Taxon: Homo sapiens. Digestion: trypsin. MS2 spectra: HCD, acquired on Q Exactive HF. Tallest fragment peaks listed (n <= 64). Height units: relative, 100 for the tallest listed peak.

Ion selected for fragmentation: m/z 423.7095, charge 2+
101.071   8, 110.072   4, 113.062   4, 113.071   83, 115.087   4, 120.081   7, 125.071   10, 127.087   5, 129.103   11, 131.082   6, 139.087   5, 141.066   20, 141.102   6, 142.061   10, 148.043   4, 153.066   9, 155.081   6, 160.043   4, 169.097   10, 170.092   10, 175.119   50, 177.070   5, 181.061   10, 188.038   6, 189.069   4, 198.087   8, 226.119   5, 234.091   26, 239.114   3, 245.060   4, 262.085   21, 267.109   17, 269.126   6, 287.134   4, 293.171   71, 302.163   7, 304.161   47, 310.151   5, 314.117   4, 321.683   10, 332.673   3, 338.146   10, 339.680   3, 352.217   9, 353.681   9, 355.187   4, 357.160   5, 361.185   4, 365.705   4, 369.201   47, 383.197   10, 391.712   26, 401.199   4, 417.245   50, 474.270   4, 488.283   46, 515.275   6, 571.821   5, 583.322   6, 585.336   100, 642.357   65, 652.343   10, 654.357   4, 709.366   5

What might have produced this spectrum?
1. (+57.02)-M(+15.99)GPAIER, very likely, 90%

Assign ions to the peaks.
* 127.09 = int GP-CO
* 141.10 = int PA-CO
* 155.08 = int GP
* 169.10 = int PA
* 175.12 = y1
* 177.07 = a1
* 198.09 = b2-CH4SO
* 226.12 = int GPA
* 234.09 = a2
* 262.09 = b2
* 287.13 = y2-NH3
* 293.17 = y5++
* 304.16 = y2
* 321.68 = y6++
* 391.71 = p-CH4SO++
* 417.25 = y3
* 488.28 = y4
* 585.34 = y5
* 642.36 = y6